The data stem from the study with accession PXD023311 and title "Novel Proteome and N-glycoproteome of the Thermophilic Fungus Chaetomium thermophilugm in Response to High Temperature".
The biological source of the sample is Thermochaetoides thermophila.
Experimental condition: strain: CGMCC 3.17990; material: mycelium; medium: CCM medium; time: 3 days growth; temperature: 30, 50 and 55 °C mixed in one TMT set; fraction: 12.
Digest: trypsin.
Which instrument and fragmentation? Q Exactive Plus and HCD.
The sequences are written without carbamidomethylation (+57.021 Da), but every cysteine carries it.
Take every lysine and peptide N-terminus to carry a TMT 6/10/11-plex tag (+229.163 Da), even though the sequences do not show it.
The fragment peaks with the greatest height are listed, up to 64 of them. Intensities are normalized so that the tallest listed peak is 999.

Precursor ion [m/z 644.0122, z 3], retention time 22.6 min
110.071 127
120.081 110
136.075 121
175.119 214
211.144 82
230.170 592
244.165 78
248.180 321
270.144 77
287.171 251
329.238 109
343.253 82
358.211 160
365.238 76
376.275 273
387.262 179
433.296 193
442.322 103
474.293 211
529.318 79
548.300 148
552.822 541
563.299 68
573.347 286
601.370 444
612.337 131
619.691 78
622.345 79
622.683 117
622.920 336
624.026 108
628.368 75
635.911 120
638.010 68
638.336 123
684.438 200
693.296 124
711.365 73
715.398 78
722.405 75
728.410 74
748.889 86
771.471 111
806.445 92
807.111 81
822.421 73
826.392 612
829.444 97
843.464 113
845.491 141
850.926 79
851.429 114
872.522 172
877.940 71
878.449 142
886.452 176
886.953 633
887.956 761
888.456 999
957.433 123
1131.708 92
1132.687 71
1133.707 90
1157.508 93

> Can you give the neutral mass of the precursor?
It comes to 1929.015 Da, via (m/z − 1.00728) × 3.

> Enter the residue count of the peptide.
Its length is 12 residues.

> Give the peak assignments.
y1	175.119
y4++	387.262
y7++	552.822
y10++	748.889
y11++	822.421
b3	548.300
b4	711.365
b5	826.392
b6	957.433
b8	1157.508
precursor-H2O+++	638.010
precursor-NH3+++	638.336
immonium F	120.081
immonium Y	136.075
whole tag	230.170

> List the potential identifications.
{"GFNYDMAEQLKR": "99%"}

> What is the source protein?
Putative chromatin structure remodeling complex protein (CTHT_0037900, G0S882, Chaetomium thermophilum), residues 228 to 239.

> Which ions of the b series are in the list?
b3, b4, b5, b6 and b8.